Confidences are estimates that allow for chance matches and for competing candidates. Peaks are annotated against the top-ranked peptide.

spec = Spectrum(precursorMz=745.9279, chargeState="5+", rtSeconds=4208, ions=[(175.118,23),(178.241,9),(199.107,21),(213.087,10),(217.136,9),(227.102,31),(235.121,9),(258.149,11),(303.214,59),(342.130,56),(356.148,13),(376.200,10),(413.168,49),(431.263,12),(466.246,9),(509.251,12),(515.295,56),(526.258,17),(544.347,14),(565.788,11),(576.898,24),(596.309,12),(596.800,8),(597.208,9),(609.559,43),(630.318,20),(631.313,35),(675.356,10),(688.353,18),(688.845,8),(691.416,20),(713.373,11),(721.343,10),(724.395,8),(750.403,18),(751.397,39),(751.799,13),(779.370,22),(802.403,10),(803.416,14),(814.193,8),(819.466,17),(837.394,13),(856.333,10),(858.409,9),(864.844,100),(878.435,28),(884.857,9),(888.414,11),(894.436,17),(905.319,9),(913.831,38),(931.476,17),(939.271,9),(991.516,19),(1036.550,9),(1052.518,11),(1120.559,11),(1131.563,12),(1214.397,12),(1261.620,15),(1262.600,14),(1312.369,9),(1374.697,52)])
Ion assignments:
ion	m/z
y1 +R	175.118
y2 +K	303.214
y4 +PD	515.295
y4++	258.149
y5 +D	630.318
y7 +EE	888.414
y15++	913.831
y15+++	609.559
b8	803.416
b9 +Q	931.476
b9++	466.246
b12 +MQA	1261.620
b12++	631.313
b13 +I	1374.697
b16++ +PED	858.409
y13-H3PO4++	751.799
y15-H3PO4++	864.844
y15-NH3++	905.319
a2	217.136
internal PE-CO	199.107
internal DP	213.087
internal PE	227.102
internal PED	342.130
internal PEDA	413.168
Peptide call: MLPHAPGVQMQAIPEDAIPEES(ph)GDEDEEDPDKR
Est. probability: 90%
Chemical formula: C152H238N41O62PS2
Monoisotopic mass: 3724.5910 Da
Bond coverage: 11 of 32
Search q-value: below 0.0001
Protein match: Histone deacetylase 1 (Hdac1, O09106)
Taxon: Mus musculus
Precursor neutral mass: 3724.603 Da

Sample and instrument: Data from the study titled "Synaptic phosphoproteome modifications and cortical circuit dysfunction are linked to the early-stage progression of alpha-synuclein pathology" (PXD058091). Derived from Mus musculus. Sample conditions: strain: C57; material: sensorimotor cortex homogenate; treatment: alpha-synuclein preformed fibrils; time: 3 months post-injection; extract: phosphopeptide enrichment (PolyMAC). enzyme=trypsin. The spectra come from Orbitrap Fusion Lumos, and fragmentation was by HCD.